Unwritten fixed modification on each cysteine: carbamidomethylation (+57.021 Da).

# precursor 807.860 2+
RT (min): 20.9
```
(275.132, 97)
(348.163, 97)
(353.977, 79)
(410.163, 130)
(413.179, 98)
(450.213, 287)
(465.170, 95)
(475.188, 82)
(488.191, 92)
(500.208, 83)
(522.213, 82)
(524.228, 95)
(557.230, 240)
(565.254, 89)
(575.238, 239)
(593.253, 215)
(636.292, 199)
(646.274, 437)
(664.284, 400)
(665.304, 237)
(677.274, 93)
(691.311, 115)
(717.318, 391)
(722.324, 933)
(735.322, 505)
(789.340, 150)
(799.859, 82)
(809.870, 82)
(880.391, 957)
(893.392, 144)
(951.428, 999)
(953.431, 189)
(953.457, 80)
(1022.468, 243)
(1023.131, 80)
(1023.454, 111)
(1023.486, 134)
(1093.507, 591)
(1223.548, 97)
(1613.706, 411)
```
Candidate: GTSFEAAAASGGSASSEK
Posterior probability: 90%
Chemical formula: C65H103N19O29
Species: Bos taurus
Observed mass: 1613.705 Da
Ions assigned:
450.213  y4
522.213  b5
565.254  a6
575.238  b6-H2O
593.253  b6
636.292  a7
646.274  b7-H2O
664.284  b7
665.304  y7
717.318  b8-H2O
722.324  y8
735.322  b8
880.391  y10
893.392  b10
951.428  y11
1022.468  y12
1093.507  y13

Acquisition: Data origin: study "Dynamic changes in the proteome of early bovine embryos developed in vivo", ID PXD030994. Sample: Bos taurus. Sample details: strain: Holstein (donor dams); material: pooled embryos; setting: developed in vivo; time: 8-12 cell stage. The protease used was trypsin. Source instrument: timsTOF Pro.